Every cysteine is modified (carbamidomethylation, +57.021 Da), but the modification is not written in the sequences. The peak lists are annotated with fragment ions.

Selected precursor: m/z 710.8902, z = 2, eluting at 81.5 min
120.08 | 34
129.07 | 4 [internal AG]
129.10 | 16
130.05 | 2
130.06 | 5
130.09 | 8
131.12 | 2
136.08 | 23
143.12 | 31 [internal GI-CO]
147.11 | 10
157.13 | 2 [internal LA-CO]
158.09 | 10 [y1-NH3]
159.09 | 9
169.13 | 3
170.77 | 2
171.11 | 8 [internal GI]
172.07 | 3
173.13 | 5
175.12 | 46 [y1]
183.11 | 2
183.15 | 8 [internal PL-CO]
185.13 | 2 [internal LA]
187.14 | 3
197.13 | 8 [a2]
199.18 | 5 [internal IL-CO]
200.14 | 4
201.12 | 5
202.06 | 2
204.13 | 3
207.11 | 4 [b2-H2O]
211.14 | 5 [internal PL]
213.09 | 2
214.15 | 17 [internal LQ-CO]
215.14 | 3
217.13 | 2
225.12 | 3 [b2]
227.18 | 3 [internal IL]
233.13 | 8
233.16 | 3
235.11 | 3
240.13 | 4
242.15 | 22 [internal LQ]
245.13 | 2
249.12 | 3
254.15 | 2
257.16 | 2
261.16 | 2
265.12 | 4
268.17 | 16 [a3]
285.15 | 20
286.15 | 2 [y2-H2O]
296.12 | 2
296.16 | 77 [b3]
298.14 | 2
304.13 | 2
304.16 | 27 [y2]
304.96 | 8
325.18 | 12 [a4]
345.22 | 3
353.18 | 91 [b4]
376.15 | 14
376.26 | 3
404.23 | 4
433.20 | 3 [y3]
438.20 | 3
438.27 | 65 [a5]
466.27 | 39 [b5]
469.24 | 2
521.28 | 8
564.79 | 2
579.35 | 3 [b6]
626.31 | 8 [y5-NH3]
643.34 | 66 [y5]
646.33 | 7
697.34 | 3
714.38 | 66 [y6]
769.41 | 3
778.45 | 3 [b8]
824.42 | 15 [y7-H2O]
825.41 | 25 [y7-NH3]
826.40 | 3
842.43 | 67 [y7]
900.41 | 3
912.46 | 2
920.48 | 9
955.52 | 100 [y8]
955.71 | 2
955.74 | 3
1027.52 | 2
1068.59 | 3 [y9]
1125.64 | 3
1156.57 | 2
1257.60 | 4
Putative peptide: [Gln->pyro-Glu]-QLAGILQAPLEER
Match confidence: 0.99
Formula: C63H105N17O20
Calculated monoisotopic mass: 1419.7722 Da
Bond coverage: 10 of 12
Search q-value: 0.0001

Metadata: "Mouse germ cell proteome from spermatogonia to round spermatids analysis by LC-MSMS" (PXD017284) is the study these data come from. Organism: Mus musculus. Recorded for this sample: material: male germ cells; fraction: fraction 3. The peptides result from digestion with trypsin. Data were collected with HCD fragmentation on Q Exactive HF.